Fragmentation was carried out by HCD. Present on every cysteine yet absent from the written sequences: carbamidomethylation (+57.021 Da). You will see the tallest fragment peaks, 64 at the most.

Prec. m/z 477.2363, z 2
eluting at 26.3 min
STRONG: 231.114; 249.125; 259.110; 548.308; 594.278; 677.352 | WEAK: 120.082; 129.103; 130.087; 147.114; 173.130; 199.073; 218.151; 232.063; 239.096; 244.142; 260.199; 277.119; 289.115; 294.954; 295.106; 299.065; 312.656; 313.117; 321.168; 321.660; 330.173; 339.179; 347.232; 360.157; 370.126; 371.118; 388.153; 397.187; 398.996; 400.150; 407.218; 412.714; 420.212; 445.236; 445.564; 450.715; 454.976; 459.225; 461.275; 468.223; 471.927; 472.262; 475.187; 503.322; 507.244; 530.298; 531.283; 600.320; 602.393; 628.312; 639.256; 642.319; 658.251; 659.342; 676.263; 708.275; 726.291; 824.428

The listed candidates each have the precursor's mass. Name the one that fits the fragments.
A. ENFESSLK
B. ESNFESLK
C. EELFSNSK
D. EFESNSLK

It's D: EFESNSLK.

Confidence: almost certain, 99%
Fragment annotation:
548.308  y5
677.352  y6
259.110  b2-18
249.125  a2
659.342  y6-18
147.114  y1
461.275  y4
388.153  b3-18
347.232  y3
120.082  imm. F
260.199  y2
129.103  y1-18
531.283  y5-17
277.119  b2
130.087  y1-17
330.173  y6-18^2
824.428  y7
676.263  b6-18
412.714  y7^2
530.298  y5-18
339.179  y6^2
289.115  int. SNS
475.187  b4-18